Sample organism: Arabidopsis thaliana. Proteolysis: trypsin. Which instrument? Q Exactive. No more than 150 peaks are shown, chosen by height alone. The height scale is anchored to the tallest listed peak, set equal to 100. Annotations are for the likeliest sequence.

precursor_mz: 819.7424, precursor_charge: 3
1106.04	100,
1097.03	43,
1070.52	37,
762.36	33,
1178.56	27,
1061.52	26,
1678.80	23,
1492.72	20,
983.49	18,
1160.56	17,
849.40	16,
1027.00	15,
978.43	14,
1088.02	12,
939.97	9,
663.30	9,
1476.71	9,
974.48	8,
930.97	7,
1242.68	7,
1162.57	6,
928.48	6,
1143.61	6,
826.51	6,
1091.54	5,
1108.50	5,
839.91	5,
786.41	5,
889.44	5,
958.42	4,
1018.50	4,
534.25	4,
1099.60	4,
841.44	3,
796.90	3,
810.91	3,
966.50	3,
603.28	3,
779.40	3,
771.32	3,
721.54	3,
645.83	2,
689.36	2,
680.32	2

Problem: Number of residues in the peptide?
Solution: Peptide length = 23 residues.

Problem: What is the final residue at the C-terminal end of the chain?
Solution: R = arginine.

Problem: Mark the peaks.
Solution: y4 534.25, y5 663.30, y6 762.36, y7 849.40, y8 978.43, y9 1091.54, y10 1178.56, y13 1492.72, y15 1678.80, y15++ 839.91, y16++ 889.44, y17++ 939.97, y18++ 983.49, y20++ 1070.52, y21++ 1106.04, b7 680.32, b8 779.40, b20++ 1027.00, y10-H2O 1160.56, y17-H2O++ 930.97, y18-H2O++ 974.48, y20-H2O++ 1061.52, y21-H2O++ 1097.03, b20-NH3++ 1018.50

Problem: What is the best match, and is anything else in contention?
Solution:
1) VFASSSTVSVADKSIESVEETER, probability 99%

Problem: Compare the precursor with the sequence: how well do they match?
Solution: Error +5.5 ppm vs. calculated m/z 819.7379.

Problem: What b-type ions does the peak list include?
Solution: b7, b8 and b20.

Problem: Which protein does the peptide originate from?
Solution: Plastid lipid-associated protein/fibrillin conserved domain-containing protein (C24_LOCUS17195, A0A5S9XQD7), residues 71 to 93.